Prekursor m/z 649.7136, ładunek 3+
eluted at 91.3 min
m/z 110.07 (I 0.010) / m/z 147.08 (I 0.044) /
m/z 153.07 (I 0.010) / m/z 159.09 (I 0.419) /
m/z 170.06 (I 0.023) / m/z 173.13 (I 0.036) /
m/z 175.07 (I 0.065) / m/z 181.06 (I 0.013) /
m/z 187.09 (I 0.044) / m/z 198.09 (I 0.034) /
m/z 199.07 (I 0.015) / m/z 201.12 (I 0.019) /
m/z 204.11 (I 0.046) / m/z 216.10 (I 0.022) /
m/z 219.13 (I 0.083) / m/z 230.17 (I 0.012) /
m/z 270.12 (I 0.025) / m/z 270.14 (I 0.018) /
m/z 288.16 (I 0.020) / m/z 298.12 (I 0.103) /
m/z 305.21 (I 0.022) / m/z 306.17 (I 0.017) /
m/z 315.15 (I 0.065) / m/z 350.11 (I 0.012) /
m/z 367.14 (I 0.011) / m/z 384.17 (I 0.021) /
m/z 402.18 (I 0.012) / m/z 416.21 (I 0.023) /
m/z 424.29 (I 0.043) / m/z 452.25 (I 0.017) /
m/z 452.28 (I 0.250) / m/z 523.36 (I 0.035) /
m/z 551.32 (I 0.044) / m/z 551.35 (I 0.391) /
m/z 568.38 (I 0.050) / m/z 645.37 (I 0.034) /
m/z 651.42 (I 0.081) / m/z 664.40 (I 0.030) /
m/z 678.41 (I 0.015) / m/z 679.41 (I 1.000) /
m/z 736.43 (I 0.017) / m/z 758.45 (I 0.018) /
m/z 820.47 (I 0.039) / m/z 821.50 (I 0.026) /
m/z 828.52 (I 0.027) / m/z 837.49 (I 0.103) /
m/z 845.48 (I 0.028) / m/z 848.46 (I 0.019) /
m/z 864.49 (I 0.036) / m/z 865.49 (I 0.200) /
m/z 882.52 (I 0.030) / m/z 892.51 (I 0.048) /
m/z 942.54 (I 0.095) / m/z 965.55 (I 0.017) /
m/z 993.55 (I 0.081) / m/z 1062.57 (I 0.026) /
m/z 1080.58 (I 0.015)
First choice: [TMTpro]-M[Oxidation]VLLDLPSIGSQVVR (probable, 90%)
Modifications: a TMTpro tag on the N-terminus and oxidation on M1 | Chemical formula: C80[13C]7H152N20[15N]2O25S | Mass error: -0.3 ppm | Explained intensity: 9% | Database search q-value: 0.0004 | Order not shown by the fragments: L4-D5, G10-R15
Identified fragments: y9+ 942.54, b5+ 892.51, b2+ 551.32, y6+ 645.37, b3+ 664.40, y8+ 845.48, b5-CH4SO+ 828.52, cleaved tag 305.21, y7+ 758.45, b1+ 452.25
Another precursor seems to contribute: [TMTpro]-FVQWQSSI [z=2] - y2+ 219.13, y3+ 306.17, b2+ 551.35, b3+ 679.41, b4+ 865.49, b5+ 993.55, b6+ 1080.58

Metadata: Source species: Rattus norvegicus. Experimental condition: material: hippocampus; time: young adult (8 weeks old at start); tmt mix: ethanol gavage and water gavage rats; fraction: 13. Digestion was done with trypsin. The peptides were measured on Q Exactive HF.